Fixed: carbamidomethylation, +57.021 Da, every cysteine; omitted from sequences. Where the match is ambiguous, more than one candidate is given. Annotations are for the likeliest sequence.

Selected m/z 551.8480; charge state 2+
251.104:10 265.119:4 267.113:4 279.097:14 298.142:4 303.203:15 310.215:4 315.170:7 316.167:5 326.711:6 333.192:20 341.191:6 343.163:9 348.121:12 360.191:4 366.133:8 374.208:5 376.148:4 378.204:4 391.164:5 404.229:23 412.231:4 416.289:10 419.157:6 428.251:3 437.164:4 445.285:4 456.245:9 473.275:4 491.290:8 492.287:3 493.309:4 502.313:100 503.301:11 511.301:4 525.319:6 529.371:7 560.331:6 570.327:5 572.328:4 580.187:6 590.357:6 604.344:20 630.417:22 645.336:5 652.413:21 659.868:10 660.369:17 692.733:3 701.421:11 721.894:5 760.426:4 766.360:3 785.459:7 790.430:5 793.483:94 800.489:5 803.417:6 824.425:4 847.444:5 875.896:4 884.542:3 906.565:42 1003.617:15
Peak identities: internal-YT at 265.12; y3 at 303.20; b3 at 310.22; internal-IYT-H2O at 360.19; internal-PIY at 374.21; internal-IYT at 378.20; y4 at 416.29; a4 at 445.29; b4 at 473.28; internal-IYTI at 491.29; y9-H2O++ at 493.31; y9++ at 502.31; y5 at 529.37; y6 at 630.42; internal-PIYTIL at 701.42; y7 at 793.48; b7 at 800.49; y8 at 906.57; y9 at 1003.62
Top candidate: VPIYTILVGK (prob. 99%)
Modified residues: none | Elemental formula: C54H91N11O13 | Mass error: +1.5 ppm | Explained intensity: 52% | Cleavages seen: 7 of 9 | Order not fixed by the main ion series: V8-K10
Likely interfering peptide: AGDVIVEAGAPAEHVFLLAHGK/4 at m/z 551.05, with y3 at 341.19; b4 at 343.16; y4 at 412.23; b5 at 456.25; y5 at 525.32; y8 at 884.54

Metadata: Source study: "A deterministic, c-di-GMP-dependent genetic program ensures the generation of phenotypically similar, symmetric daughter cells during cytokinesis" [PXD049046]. The material is from Myxococcus xanthus. The study asks how the diguanylate cyclase DmxA is recruited to the cell division site in Myxococcus xanthus and how its cytokinesis-timed c-di-GMP burst yields phenotypically similar daughter cells. Proximity labelling with miniTurbo-tagged baits (DmxA, FtsK) versus an sfGFP-miniTurbo control was used in cephalexin-treated cells to find divisome partners. Sample details: material: cells; treatment: biotin 100 µM and cephalexin 35 µg/ml; time: 4 h; medium: 1% CTT liquid medium; extract: streptavidin enrichment of biotinylated proteins, on-bead tryptic digest. Proteins were proteolysed with trypsin. Mass spectrometer: Orbitrap Exploris 480. Fragmentation method: HCD.